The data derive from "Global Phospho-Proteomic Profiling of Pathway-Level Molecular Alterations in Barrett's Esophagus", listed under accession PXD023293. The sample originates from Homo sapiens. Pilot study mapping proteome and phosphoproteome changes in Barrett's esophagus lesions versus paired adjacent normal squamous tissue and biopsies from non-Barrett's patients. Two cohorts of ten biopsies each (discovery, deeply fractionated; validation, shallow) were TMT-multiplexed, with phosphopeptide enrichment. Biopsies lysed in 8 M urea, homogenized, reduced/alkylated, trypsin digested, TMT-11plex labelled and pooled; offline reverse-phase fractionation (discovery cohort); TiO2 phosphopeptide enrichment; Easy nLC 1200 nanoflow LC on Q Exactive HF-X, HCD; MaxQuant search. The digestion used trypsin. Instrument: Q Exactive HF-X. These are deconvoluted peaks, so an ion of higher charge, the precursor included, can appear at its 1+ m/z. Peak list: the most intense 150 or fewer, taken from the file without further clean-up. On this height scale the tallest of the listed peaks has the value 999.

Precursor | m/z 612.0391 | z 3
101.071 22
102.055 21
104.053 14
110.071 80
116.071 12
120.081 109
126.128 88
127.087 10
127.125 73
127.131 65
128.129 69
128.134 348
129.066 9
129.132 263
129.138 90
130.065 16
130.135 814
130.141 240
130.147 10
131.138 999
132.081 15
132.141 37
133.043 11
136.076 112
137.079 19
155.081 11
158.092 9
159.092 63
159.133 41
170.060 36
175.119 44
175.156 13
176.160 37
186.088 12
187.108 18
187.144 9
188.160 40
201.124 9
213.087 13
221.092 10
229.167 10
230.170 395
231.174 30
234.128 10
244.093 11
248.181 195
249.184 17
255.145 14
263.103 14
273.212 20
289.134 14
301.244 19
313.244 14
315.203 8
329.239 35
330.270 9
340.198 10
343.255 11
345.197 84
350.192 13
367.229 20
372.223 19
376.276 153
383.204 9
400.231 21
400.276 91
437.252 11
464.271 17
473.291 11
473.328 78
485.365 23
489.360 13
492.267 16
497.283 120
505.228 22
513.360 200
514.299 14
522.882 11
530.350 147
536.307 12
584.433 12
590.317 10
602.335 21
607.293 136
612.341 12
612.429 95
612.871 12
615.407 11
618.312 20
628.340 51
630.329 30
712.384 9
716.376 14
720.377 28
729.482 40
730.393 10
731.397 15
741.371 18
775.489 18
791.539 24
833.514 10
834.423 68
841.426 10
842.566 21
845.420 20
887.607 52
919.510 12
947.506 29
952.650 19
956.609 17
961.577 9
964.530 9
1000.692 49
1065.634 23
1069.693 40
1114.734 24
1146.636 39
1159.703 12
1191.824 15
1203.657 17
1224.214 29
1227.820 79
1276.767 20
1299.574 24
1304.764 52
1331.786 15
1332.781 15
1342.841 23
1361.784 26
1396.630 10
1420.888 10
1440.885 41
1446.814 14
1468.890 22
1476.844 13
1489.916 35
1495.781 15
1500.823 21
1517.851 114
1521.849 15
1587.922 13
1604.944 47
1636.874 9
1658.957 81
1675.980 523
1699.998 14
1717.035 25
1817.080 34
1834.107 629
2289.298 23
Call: [TMT6plex]-DFDLNLK[TMT6plex]GPK[TMT6plex] [confident]
Calculated mass: 1833.0969 Da
Mass error: -0.8 ppm
Bonds covered: 9 of 9
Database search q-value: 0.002
Protein match: Neuroblast differentiation-associated protein AHNAK (AHNAK, Q09666)
Protein positions: 3675-3684
Protein's organism: Homo sapiens
Measured neutral mass: 1833.095 Da
Peptide ends: one end was not made by the enzyme
Identified fragments: 131.138 -> reporter ion; 130.135 -> reporter ion; 1834.107 -> precursor; 230.170 -> whole tag; 128.134 -> reporter ion; 129.132 -> reporter ion; 130.141 -> reporter ion; 376.276 -> y1; 530.350 -> y3; 607.293 -> b3; 120.081 -> imm. F; 129.138 -> reporter ion; 126.128 -> reporter ion; 345.197 -> b1; 1227.820 -> y7; 473.328 -> y2; 127.125 -> reporter ion; 128.129 -> reporter ion; 834.423 -> b5; 127.131 -> reporter ion; 887.607 -> y4; 1304.764 -> b7; 1000.692 -> y5; 132.141 -> reporter ion iso1; 1489.916 -> y9; 231.174 -> whole tag iso1; 947.506 -> b6; 720.377 -> b4; 1361.784 -> b8; 1114.734 -> y6; 1342.841 -> y8; 1276.767 -> a7; 464.271 -> a2; 492.267 -> b2; 919.510 -> a6; 130.147 -> reporter ion